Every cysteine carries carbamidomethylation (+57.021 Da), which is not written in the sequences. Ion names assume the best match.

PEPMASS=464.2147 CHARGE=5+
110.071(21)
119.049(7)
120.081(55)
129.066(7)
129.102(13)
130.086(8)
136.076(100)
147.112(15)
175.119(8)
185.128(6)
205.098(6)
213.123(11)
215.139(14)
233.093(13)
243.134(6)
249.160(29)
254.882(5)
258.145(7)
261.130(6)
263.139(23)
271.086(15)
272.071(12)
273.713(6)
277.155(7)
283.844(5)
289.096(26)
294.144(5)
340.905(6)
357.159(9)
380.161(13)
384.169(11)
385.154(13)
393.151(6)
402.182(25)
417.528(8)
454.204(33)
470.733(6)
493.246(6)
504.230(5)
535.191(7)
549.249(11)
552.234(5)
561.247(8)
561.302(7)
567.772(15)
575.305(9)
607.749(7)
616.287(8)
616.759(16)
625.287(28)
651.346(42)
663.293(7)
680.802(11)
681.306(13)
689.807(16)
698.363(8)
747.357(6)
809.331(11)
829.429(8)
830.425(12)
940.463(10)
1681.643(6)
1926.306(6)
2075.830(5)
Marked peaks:
ion	m/z
immonium Y	136.076
immonium F	120.081
internal-YL-28	249.160
y10^2+	625.287
b2	289.096
b3	402.182
immonium H	110.071
y11^2+	689.807
y1	147.112
y9^2+	567.772
b2-18	271.086
internal-LE-28	215.139
b16^3+	681.306
b3-17	385.154
y1-18	129.102
b2-17	272.071
b6-17	809.331
b3-18	384.169
b4	549.249
y11-18^2+	680.802
y7	940.463
y10-18^2+	616.287
y1-17	130.086
y5	698.363
b5	663.293
y4	561.302
y2-18	258.145
internal-YL	277.155
internal-LE	243.134
y7^2+	470.733
Potential peptides: {"QCIFNYLEN(+0.98)GHNQHREEK": "99%"}
Mods: deamidation on N9 | Formula: C98H145N31O33S | Theoretical neutral mass: 2316.0342 Da | Mass error: +1.3 ppm | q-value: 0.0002 | Observed mass: 2316.037 Da | Residues the ladder does not order: Q1-C2, Y6-L7, G10-H11, N12-Q13, R15-E16

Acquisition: The peptides come from proteins digested with trypsin. The experiment used Q Exactive as its mass spectrometer.